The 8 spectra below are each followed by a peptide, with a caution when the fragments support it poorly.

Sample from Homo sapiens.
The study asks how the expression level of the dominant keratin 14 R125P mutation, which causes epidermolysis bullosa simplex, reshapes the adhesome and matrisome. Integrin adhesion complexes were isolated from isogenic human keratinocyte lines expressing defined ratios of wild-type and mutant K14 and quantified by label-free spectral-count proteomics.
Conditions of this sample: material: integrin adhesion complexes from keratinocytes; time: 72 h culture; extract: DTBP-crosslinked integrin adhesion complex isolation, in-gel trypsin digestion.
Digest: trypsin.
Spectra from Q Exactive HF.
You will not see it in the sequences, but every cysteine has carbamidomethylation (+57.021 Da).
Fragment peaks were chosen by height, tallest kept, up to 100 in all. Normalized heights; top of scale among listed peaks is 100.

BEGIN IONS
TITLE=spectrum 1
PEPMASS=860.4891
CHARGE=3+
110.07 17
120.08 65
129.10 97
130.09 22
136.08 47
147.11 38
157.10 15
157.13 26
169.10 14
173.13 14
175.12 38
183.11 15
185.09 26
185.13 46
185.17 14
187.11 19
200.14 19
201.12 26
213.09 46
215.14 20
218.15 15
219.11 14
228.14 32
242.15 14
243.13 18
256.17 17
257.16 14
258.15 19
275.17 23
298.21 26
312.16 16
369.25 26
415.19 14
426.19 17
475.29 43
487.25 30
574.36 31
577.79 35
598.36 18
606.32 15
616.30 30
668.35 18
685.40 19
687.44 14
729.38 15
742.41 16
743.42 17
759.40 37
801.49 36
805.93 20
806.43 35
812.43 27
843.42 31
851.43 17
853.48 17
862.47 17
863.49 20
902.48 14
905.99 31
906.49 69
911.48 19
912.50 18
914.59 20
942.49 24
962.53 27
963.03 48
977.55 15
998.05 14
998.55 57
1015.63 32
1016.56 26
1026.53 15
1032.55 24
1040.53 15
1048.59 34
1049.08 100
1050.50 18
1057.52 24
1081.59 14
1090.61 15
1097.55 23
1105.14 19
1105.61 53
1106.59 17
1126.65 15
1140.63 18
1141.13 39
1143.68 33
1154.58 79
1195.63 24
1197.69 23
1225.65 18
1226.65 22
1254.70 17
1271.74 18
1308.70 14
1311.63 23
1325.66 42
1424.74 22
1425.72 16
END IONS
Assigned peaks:
y1 147.11
y2 275.17
y4 475.29
y5 574.36
y6 687.44
y7 801.49
y9 1015.63
y10 1143.68
y11 1271.74
y20(2+) 1105.61
b5 598.36
b6 685.40
b8 853.48
b10 1081.59
b11 1195.63
b12 1308.70
y1-H2O 129.10
y1-NH3 130.09
y2-H2O 257.16
y2-NH3 258.15
y10-NH3 1126.65
y11-NH3 1254.70
b6-NH3 668.35
Putative IDs:
- LKQEVSPALN[Deamidated]NLQQTLNIVTVQK | 90%
- LKQEVSPALNN[Deamidated]LQQTLNIVTVQK | 5%
The fragments leave the site open.
Measured neutral mass: 2578.445 Da

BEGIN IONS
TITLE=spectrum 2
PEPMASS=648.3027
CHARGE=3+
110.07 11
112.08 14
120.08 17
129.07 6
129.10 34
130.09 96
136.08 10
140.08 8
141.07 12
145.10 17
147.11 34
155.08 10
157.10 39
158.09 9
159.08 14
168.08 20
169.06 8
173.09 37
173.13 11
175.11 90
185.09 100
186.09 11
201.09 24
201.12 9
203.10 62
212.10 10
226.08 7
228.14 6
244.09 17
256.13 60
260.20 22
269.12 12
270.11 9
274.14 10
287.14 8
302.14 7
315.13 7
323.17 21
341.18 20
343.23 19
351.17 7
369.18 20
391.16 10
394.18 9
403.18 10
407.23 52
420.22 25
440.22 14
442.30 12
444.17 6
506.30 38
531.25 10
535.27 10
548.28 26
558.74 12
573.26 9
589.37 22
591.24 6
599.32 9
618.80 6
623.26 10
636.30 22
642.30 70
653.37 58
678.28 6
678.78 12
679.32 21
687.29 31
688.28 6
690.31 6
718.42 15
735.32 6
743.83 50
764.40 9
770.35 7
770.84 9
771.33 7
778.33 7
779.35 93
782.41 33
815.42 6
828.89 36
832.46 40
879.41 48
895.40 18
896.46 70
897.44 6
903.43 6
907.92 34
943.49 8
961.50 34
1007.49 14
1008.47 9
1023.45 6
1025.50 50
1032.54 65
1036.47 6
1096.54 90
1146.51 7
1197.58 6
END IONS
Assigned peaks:
y4 420.22
y5 548.28
y6 679.32
y8 895.40
y9 1023.45
y11(2+) 623.26
y12(2+) 687.29
y13(2+) 743.83
y14(2+) 779.35
y15(2+) 828.89
y16(2+) 879.41
y17(2+) 907.92
b2 186.09
b3 287.14
y5-NH3 531.25
y12-H2O(2+) 678.28
y12-NH3(2+) 678.78
y13-NH3(2+) 735.32
y14-H2O(2+) 770.35
y14-NH3(2+) 770.84
b2-H2O 168.08
b2-NH3 169.06
b3-H2O 269.12
b3-NH3 270.11
b4-NH3 369.18
b5-NH3 440.22
b9-NH3 903.43
b11-NH3 1146.51
a2 158.09
parent-H2O(3+) 642.30
internal AQD 315.13
Putative IDs:
- QGTVALQEAQDTMQGTSR and a sodium ion in place of a proton (+21.982 Da), position not fixed by the fragments | 90%
Measured neutral mass: 1941.886 Da

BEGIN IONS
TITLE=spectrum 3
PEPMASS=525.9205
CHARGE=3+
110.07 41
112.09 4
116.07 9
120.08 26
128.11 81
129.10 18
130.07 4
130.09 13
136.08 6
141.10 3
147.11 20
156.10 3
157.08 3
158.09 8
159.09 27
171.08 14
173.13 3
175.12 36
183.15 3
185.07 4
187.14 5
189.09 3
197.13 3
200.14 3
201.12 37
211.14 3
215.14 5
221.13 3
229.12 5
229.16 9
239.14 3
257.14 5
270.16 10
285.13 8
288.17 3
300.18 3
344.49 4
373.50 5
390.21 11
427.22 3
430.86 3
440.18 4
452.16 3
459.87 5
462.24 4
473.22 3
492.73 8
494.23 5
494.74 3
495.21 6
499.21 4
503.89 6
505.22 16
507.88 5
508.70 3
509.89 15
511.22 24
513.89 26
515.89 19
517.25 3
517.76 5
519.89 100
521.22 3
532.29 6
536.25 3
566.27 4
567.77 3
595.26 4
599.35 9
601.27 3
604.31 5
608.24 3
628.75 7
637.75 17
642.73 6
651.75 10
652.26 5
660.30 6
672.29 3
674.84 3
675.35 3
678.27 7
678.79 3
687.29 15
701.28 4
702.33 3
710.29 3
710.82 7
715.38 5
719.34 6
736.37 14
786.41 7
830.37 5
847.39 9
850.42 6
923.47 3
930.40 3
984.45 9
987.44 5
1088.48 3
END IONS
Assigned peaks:
y1 147.11
y3 390.21
y5 604.31
y6 719.34
y7 847.39
y8 984.45
y8(2+) 492.73
y9(2+) 566.27
y11(2+) 660.30
y12(2+) 710.82
b1 156.10
b9(2+) 536.25
y1-H2O 129.10
y1-NH3 130.09
y7-NH3 830.37
b2-H2O 239.14
b4-H2O 427.22
a1 128.11
a2 229.16
internal STFH 473.22
imm(H) 110.07
imm(F) 120.08
imm(W) 159.09
Putative IDs:
- [Acetyl]-ITSTFHQDVDGWK | 90%
Measured neutral mass: 1574.740 Da

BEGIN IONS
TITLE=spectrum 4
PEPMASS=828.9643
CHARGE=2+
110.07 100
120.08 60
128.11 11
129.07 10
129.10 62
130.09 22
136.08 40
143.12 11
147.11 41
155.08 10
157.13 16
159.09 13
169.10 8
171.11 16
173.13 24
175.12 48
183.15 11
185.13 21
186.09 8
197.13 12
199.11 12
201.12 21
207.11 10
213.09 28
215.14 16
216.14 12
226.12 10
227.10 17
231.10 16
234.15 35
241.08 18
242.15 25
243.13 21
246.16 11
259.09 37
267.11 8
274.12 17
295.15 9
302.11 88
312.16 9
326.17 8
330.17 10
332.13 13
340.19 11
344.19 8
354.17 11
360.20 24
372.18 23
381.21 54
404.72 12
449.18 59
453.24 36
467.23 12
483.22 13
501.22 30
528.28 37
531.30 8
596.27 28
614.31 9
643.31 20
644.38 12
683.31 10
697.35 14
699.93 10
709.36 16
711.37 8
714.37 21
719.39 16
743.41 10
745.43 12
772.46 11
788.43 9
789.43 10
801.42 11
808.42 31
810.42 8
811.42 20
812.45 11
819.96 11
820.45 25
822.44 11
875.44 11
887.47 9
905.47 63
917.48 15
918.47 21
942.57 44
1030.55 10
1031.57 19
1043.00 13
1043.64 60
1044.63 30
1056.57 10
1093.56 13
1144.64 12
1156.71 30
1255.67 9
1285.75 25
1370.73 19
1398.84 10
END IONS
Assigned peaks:
y1 175.12
y4 531.30
y5 644.38
y6 772.46
y8 942.57
y9 1043.64
y10 1156.71
y11 1285.75
y12 1398.84
y12(2+) 699.93
b2 259.09
b3 372.18
b4 501.22
b5 614.31
b11 1255.67
y7-NH3 812.45
b2-H2O 241.08
b3-H2O 354.17
b4-H2O 483.22
b6-H2O 697.35
b7-H2O 810.42
a2 231.10
a3 344.19
parent-H2O(2+) 819.96
parent-NH3(2+) 820.45
Putative IDs:
- [Acetyl]-SELELTLGKLEQVR | 35%
Measured neutral mass: 1655.914 Da

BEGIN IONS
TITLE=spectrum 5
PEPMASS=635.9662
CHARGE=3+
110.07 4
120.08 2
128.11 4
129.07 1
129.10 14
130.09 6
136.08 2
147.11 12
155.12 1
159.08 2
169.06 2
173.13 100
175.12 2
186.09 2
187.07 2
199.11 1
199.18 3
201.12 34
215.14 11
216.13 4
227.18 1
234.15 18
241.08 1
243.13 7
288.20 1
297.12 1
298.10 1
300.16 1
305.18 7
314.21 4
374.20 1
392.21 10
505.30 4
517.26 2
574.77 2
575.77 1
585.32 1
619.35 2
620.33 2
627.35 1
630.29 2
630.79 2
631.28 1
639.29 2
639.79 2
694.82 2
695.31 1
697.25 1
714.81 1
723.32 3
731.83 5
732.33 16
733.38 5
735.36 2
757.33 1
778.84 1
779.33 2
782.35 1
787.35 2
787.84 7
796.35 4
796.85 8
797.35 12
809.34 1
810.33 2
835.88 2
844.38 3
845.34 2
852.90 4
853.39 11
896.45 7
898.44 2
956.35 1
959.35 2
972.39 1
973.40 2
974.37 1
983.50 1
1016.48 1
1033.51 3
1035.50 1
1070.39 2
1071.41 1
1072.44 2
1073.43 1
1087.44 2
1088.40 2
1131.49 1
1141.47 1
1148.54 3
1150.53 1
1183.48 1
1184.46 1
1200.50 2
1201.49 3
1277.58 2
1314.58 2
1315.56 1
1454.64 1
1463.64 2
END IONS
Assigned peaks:
y1 147.11
y2 234.15
y3 305.18
y4 392.21
y5 505.30
y6 619.35
y7 733.38
y8 896.45
y9 1033.51
y9(2+) 517.26
y10 1148.54
y10(2+) 574.77
y11 1277.58
y11(2+) 639.29
y13 1463.64
y13(2+) 732.33
y14(2+) 796.85
y15(2+) 853.39
b2 201.12
b3 314.21
y1-H2O 129.10
y1-NH3 130.09
y2-H2O 216.13
y4-H2O 374.20
y9-NH3 1016.48
y12-H2O(2+) 694.82
y12-NH3(2+) 695.31
y13-H2O(2+) 723.32
y14-H2O(2+) 787.84
y15-H2O(2+) 844.38
a2 173.13
parent-NH3(3+) 630.29
internal SA 159.08
internal EG-H2O 169.06
internal EG 187.07
internal LL-CO 199.18
internal LE-CO 215.14
internal LL 227.18
internal LE 243.13
internal LEG 300.16
imm(H) 110.07
imm(Y) 136.08
y11(2+) M+1 639.79
y14(2+) M+1 797.35
Putative IDs:
- SLLEGQ[Deamidated]EDHYNNLSASK | 95%
Measured neutral mass: 1904.877 Da

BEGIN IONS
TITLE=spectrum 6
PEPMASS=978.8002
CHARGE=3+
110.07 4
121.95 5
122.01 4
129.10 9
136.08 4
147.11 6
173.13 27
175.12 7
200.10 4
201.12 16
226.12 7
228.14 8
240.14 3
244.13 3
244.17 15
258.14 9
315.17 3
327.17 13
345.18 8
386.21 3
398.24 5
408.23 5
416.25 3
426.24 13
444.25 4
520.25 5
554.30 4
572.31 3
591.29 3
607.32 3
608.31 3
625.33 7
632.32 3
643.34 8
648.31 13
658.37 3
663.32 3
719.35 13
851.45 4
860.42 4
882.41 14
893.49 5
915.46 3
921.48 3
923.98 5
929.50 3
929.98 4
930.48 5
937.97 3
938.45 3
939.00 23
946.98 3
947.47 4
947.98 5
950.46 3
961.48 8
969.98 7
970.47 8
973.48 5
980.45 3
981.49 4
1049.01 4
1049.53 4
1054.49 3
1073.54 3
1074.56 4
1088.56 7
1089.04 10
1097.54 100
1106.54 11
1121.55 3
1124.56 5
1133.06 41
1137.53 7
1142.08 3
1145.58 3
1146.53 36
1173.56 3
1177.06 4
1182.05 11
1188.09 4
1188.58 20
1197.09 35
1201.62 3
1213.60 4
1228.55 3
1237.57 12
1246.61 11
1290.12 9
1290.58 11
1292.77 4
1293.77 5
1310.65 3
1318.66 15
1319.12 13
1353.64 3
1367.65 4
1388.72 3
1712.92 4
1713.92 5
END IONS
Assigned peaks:
y1 175.12
y6 520.25
y7 591.29
y8 648.31
y9 719.35
y10 882.41
y11 981.49
y22(2+) 1054.49
y24(2+) 1146.53
y25(2+) 1182.05
b2 201.12
b3 258.14
b4 345.18
b5 444.25
b6 572.31
b7 643.34
y13-H3PO4 1121.55
y23-H3PO4(2+) 1049.01
y24-H3PO4(2+) 1097.54
y24-H2O(2+) 1137.53
y25-H3PO4(2+) 1133.06
y26-H3PO4(2+) 1197.09
y26-NH3(2+) 1237.57
y27-H3PO4(2+) 1246.61
b3-H2O 240.14
b4-H2O 327.17
b5-H2O 426.24
b6-H2O 554.30
b7-H2O 625.33
a2 173.13
a5 416.25
internal QA 200.10
internal VQ 228.14
internal SVQ 315.17
internal SVQA 386.21
internal PSYGAR 632.32
imm(Y) 136.08
Putative IDs:
- SLGSVQAPSYGARPVSSAAS[Phospho]VYAGAGGSGSR | 75%
- SLGSVQAPSYGARPVSS[Phospho]AASVYAGAGGSGSR | 15%
- SLGSVQAPSYGARPVS[Phospho]SAASVYAGAGGSGSR | 10%
The fragments leave the site open.
Measured neutral mass: 2933.379 Da

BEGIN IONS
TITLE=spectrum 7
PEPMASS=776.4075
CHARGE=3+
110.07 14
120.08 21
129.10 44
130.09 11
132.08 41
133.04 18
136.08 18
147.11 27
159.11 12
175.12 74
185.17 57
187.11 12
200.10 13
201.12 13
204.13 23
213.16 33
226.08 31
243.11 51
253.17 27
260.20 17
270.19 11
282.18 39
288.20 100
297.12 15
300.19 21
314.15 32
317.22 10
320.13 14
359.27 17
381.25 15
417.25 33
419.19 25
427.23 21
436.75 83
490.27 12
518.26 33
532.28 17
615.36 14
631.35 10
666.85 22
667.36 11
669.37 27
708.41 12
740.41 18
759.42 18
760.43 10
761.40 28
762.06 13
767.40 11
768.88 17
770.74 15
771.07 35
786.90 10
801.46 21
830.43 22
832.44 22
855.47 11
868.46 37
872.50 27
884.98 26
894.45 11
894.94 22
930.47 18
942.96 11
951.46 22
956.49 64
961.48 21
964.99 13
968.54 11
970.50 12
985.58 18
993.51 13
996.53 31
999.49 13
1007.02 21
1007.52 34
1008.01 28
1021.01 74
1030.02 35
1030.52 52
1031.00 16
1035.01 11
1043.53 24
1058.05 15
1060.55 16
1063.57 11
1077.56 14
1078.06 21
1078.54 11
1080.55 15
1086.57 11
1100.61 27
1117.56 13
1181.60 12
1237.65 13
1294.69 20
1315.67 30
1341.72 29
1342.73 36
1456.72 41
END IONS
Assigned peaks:
y1 147.11
y2 204.13
y3 317.22
y3(2+) 159.11
y8 761.40
y9 832.44
y10 961.48
y11 1060.55
y14 1341.72
y18(2+) 884.98
y19(2+) 964.99
y21(2+) 1058.05
b2 213.16
b3 300.19
b19(2+) 970.50
y1-H2O 129.10
y1-NH3 130.09
y2-NH3 187.11
y11-NH3 1043.53
b3-H2O 282.18
b4-H2O 381.25
a2 185.17
parent-NH3(3+) 770.74
imm(C(cam)) 133.04
parent-NH3(3+) M+1 771.07
y14 M+1 1342.73
Putative IDs:
- VLSVCPSN[Deamidated]KPAIVEAGGMQALGK | 90%
Measured neutral mass: 2326.201 Da

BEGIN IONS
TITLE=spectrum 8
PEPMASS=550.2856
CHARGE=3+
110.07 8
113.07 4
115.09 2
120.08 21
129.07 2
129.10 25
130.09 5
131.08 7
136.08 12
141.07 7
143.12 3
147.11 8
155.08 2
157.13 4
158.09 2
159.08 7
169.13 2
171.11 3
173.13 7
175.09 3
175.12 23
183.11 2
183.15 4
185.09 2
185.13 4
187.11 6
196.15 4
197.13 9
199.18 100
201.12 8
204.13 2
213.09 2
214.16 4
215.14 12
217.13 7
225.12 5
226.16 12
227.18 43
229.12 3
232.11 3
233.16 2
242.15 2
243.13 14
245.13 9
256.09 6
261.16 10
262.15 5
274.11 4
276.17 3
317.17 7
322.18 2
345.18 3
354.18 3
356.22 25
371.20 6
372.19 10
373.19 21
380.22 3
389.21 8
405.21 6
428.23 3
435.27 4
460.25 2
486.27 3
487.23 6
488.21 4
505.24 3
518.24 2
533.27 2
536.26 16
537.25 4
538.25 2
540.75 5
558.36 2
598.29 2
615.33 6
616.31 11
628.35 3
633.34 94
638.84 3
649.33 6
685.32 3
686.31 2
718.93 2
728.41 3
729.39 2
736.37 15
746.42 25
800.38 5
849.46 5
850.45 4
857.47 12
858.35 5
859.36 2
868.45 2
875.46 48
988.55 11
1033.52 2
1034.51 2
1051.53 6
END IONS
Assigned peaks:
y1 175.12
y3 405.21
y4 536.26
y5 649.33
y6 736.37
y7 849.46
y8 1051.53
y10(2+) 638.84
b2 159.08
b3 274.11
b7 800.38
y1-NH3 158.09
y4-H2O 518.24
y8-H2O 1033.52
y8-NH3 1034.51
b2-H2O 141.07
b3-H2O 256.09
a2 131.08
Putative IDs:
- GTDVPKW[Oxidation]ISIMTER | 40%
Measured neutral mass: 1647.835 Da